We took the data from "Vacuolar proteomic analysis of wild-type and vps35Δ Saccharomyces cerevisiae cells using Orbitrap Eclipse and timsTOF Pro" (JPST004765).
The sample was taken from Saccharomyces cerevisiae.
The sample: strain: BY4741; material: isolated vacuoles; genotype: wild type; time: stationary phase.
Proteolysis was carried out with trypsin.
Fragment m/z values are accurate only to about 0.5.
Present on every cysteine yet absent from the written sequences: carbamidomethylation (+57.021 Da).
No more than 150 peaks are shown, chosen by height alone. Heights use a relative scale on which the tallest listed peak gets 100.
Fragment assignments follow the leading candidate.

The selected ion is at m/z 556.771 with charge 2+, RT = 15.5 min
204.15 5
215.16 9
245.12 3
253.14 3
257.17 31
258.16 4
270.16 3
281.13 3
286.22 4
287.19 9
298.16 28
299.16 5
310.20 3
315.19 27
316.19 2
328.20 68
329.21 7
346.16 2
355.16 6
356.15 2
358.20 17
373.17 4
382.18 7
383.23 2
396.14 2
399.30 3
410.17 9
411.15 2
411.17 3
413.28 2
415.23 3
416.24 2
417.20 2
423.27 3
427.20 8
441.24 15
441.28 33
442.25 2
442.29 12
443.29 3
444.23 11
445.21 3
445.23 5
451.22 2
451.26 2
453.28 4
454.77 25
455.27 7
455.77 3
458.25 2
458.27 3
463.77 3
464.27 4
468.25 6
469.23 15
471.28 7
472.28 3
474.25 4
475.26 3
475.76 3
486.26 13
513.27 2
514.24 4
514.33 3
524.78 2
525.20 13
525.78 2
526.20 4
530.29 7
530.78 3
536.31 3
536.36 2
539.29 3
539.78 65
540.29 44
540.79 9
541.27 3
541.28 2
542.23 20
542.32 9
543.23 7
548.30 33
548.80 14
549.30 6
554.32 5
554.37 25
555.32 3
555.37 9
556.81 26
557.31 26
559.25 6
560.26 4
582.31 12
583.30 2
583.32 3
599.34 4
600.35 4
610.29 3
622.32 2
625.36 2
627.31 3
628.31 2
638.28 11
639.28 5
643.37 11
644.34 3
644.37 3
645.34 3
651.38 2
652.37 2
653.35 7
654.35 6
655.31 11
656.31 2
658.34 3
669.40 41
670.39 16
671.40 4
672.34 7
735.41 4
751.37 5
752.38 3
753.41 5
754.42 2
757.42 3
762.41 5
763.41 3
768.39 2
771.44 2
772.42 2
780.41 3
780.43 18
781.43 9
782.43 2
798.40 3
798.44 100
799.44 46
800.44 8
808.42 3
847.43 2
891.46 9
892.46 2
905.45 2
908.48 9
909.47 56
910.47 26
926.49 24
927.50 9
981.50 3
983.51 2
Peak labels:
257.17 → y2+
287.19 → a2+
298.16 → b2-NH3+
310.20 → y3-H2O+
315.19 → b2+
328.20 → y3+
423.27 → y4-H2O+
427.20 → b3-NH3+
441.28 → y4+
442.25 → y4+ isotope
444.23 → b3+
445.21 → b3+ isotope
536.31 → y5-H2O+
542.23 → b4-NH3+
554.37 → y5+
555.32 → y5+ isotope
559.25 → b4+
651.38 → y6-H2O+
655.31 → b5-NH3+
656.31 → b5-NH3+ isotope
669.40 → y6+
670.39 → y6+ isotope
672.34 → b5+
768.39 → b6-NH3+
780.43 → y7-H2O+
781.43 → y7-H2O+ isotope
798.44 → y7+
799.44 → y7+ isotope
908.48 → y8-H2O+
909.47 → y8-NH3+
910.47 → y8-NH3+ isotope
926.49 → y8+
927.50 → y8+ isotope
Top candidate: WQEDLIATH
Probability: 0.99
Theoretical neutral mass: 1111.5298 Da
Matched intensity: 47%
Backbone bonds with an ion: 7 of 8
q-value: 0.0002
From protein: Repressible alkaline phosphatase (PHO8, P11491)
Position in protein: 188-196
Order taken from the database: T8-H9